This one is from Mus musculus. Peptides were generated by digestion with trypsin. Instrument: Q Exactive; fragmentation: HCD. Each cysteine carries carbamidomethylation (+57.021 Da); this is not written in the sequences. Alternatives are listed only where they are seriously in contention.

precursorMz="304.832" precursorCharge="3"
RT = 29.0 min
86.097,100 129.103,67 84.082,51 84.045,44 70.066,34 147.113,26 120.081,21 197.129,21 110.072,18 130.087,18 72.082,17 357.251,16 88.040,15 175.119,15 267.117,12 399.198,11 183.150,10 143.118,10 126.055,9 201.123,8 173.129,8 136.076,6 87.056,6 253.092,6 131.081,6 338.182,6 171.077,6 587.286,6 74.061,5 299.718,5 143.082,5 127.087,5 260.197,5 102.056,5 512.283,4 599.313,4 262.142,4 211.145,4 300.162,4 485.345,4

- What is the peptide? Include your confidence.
  ELASLHDK
How sure: 0.99
Alternatives: none in contention

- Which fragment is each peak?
  L/I immonium (86.10); y1-18 (129.10); K-17 immonium (84.08); E-18 immonium (84.05); y1 (147.11); H immonium (110.07); y1-17 (130.09); D immonium (88.04); y3 (399.20); SLH internal (338.18); y1^2 (74.06); a1 (102.06); y4 (512.28); y5 (599.31); y2 (262.14); y5^2 (300.16)

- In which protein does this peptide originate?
  Syntaxin-16 (Stx16, Q8BVI5), residues 98 to 105.

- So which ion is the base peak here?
  The identity of the m/z 86.097 peak is L/I immonium: the immonium ion of leucine or isoleucine.